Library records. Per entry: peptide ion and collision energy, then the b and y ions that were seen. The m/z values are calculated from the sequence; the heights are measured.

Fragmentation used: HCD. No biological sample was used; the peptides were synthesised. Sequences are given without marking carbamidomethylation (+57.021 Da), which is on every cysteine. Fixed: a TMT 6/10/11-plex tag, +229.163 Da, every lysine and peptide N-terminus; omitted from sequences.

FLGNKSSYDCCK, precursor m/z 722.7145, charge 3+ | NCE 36
    (696.337; 100) "y3"
    (735.903; 90) "b9²⁺"
    (377.239; 65) "b1"
    (895.453; 44) "y11²⁺"
    (838.910; 40) "y10²⁺"
    (895.934; 36) "b11²⁺"
    (376.276; 34) "y1"
    (811.364; 33) "y4"
    (1148.491; 32) "y7"
    (490.323; 30) "b2"
    (1061.459; 23) "y6"
    (536.306; 20) "y2"
    (509.826; 19) "b5²⁺"
    (596.858; 17) "b7²⁺"
    (553.342; 16) "b6²⁺"
    (974.427; 16) "y5"
    (661.387; 14) "b4"
    (810.400; 11) "y9²⁺"
    (753.378; 10) "y8²⁺"
    (547.344; 8) "b3"
    (1470.799; 6) "b9"
    (815.919; 5) "b10²⁺"

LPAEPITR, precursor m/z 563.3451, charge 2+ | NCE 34
    (343.254; 100) "b1"
    (783.436; 45) "y7"
    (486.303; 35) "y4"
    (175.119; 26) "y1"
    (640.387; 21) "b4"
    (511.344; 4) "b3"
    (850.524; 4) "b6"
    (276.167; 3) "y2"
    (392.222; 3) "y7²⁺"
    (440.307; 1) "b2"
    (686.383; 1) "y6"
    (951.571; 1) "b7"

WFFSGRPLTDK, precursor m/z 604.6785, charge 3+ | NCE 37
    (376.276; 100) "y1"
    (802.487; 100) "y5"
    (505.774; 71) "b6²⁺"
    (592.350; 71) "y3"
    (416.250; 46) "b1"
    (563.318; 46) "b2"
    (718.880; 46) "b10²⁺"
    (698.893; 38) "y10²⁺"
    (710.386; 33) "b3"
    (491.303; 29) "y2"
    (705.434; 21) "y4"
    (797.418; 21) "b4"
    (401.747; 17) "y5²⁺"
    (625.359; 17) "y9²⁺"
    (854.440; 17) "b5"
    (551.825; 8) "y8²⁺"

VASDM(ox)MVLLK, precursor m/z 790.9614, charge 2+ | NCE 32
    (602.335; 100) "b4"
    (376.276; 95) "y1"
    (329.239; 79) "b1"
    (602.444; 58) "y3"
    (489.360; 47) "y2"
    (400.276; 42) "b2"
    (1252.684; 25) "y9"
    (1092.563; 23) "b8"
    (701.512; 22) "y4"
    (832.553; 20) "y5"
    (880.411; 19) "b6"
    (487.308; 18) "b3"
    (979.479; 18) "b7"
    (1205.647; 15) "b9"
    (1181.647; 12) "y8"
    (749.370; 11) "b5"
    (1094.615; 4) "y7"

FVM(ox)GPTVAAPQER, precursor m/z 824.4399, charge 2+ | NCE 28
    (476.307; 100) "b2"
    (377.239; 99) "b1"
    (1025.537; 57) "y10"
    (1119.607; 54) "b9"
    (175.119; 53) "y1"
    (529.273; 45) "y4"
    (623.342; 39) "b3"
    (671.347; 37) "y6"
    (1271.641; 35) "y12"
    (770.416; 34) "y7"
    (968.516; 28) "y9"
    (1172.573; 27) "y11"
    (600.310; 26) "y5"
    (1048.570; 21) "b8"
    (680.364; 19) "b4"
    (977.533; 16) "b7"
    (1473.761; 15) "b12"
    (878.464; 6) "b6"
    (304.162; 5) "y2"

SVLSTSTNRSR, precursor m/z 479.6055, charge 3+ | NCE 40
    (416.271; 100) "b2"
    (529.355; 48) "b3"
    (175.119; 39) "y1"
    (317.202; 23) "b1"
    (616.387; 20) "b4"
    (262.151; 16) "y2"
    (560.807; 14) "y10²⁺"
    (360.691; 9) "y6²⁺"
    (511.273; 9) "y9²⁺"
    (411.215; 7) "y7²⁺"
    (633.343; 7) "y5"
    (454.731; 6) "y8²⁺"
    (588.333; 6) "b9²⁺"
    (717.434; 6) "b5"
    (908.454; 5) "y8"
    (266.651; 4) "y4²⁺"
    (532.295; 4) "y4"
    (720.375; 4) "y6"
    (821.422; 3) "y7"
    (209.630; 2) "y3²⁺"

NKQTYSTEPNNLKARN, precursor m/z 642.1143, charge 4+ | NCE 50
    (465.792; 100) "b4²⁺"
    (344.213; 73) "b1"
    (415.268; 72) "b3²⁺"
    (547.324; 51) "b5²⁺"
    (590.840; 48) "b6²⁺"
    (578.343; 31) "y8²⁺"
    (351.239; 30) "b2²⁺"
    (360.199; 26) "y3"
    (415.774; 25) "y5²⁺"
    (1155.680; 24) "y8"
    (641.364; 17) "b7²⁺"
    (289.162; 16) "y2"
    (705.885; 14) "b8²⁺"
    (133.061; 12) "y1"
    (717.457; 12) "y4"
    (944.584; 10) "y6"
    (830.541; 9) "y5"
    (472.796; 8) "y6²⁺"
    (642.865; 6) "y9²⁺"
    (754.411; 6) "b9²⁺"
    (829.530; 6) "b3"

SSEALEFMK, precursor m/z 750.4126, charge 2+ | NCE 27
    (846.441; 100) "b6"
    (654.385; 88) "y3"
    (533.277; 77) "b3"
    (783.427; 72) "y4"
    (376.276; 71) "y1"
    (717.398; 65) "b5"
    (967.548; 65) "y6"
    (993.509; 57) "b7"
    (604.314; 56) "b4"
    (507.316; 53) "y2"
    (1183.623; 51) "y8"
    (1124.550; 45) "b8"
    (896.511; 41) "y5"
    (317.202; 37) "b1"
    (1096.591; 27) "y7"
    (404.234; 21) "b2"

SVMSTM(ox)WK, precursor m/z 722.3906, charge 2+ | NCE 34
    (317.202; 100) "b1"
    (416.271; 100) "b2"
    (376.276; 80) "y1"
    (547.311; 60) "b3"
    (562.355; 60) "y2"
    (634.343; 40) "b4"
    (735.391; 40) "b5"